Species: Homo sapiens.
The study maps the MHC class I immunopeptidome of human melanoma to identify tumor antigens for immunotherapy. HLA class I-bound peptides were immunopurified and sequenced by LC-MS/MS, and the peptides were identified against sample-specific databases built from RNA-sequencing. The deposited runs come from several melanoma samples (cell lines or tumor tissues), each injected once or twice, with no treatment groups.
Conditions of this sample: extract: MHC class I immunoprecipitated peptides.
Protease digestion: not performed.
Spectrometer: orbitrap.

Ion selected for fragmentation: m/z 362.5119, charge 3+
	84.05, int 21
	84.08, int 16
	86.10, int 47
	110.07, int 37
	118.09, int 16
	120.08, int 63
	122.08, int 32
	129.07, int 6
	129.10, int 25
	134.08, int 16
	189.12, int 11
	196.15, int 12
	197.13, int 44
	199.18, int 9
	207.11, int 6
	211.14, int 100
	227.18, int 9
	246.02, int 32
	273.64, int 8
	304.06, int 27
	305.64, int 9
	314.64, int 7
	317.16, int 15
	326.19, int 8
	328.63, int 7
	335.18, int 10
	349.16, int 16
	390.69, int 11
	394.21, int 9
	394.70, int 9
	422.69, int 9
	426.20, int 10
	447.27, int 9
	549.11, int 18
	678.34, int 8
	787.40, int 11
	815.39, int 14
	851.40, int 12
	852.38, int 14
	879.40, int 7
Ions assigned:
y1 +V	118.09
y2 +A	189.12
y3 +H	326.19
y5++ +HM[Oxidation]	305.64
y6++ +S	349.16
y7++ +F	422.69
y5-CH4SO++	273.64
y6-CH4SO++	317.16
y7-CH4SO++	390.69
b7-H2O	879.40
immonium Q-NH3	84.05
immonium L/I	86.10
immonium H	110.07
immonium F	120.08
Candidates: {"QLFSHM[Oxidation]HAV": "near certain, 99%"}
PTMs: oxidation on M6
Molecular formula: C48H72N14O13S
Theoretical neutral mass: 1084.5124 Da
Error: +1.4 ppm
Intensity explained: 37%
Cleavages seen: 6 of 8